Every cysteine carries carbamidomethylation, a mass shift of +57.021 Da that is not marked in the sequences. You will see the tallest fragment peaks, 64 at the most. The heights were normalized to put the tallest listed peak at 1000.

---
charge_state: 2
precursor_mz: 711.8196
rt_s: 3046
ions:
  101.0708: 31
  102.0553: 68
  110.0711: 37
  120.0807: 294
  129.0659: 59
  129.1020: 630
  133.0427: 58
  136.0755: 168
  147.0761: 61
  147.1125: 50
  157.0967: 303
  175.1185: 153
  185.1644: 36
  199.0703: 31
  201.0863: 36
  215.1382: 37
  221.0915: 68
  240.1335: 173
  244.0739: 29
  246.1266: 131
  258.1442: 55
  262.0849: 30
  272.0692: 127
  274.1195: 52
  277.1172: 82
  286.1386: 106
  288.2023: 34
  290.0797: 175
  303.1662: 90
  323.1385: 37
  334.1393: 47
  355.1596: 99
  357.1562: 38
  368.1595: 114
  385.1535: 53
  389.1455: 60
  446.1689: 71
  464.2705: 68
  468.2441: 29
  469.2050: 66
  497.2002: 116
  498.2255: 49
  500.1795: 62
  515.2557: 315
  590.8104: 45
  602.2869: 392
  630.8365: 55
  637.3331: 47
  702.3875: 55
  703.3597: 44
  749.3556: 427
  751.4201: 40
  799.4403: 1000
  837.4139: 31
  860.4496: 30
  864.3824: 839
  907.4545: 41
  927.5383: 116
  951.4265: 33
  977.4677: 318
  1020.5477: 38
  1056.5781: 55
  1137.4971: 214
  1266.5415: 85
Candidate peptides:
  GVECIDFSPNER (99%)
Elemental formula: C59H91N17O22S; Theoretical neutral mass: 1421.6245 Da; Precursor error: +0.1 ppm; Share of listed intensity explained: 59%; Backbone bonds with an ion: 8 of 11; Organism: Nasonia vitripennis; Measured neutral mass: 1421.625 Da
Fragment annotation:
immonium E	102.06
immonium F	120.08
a2+	129.10
immonium C(cam)	133.04
b2+	157.10
y1+	175.12
internal CI-CO	246.13
a3+	258.14
internal EC-CO	262.08
internal EC-H2O	272.07
internal CI	274.12
b3+	286.14
internal EC	290.08
internal VEC	389.15
b4+	446.17
y4-NH3+	498.23
y4+	515.26
y5+	602.29
y6+	749.36
y7+	864.38
y8+	977.47
y9+	1137.50
y10+	1266.54

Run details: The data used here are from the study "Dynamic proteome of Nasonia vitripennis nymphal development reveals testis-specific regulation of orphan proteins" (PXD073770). Sample species: Nasonia vitripennis. Proteolysis: trypsin. Measurements were performed with Q Exactive HF as the instrument.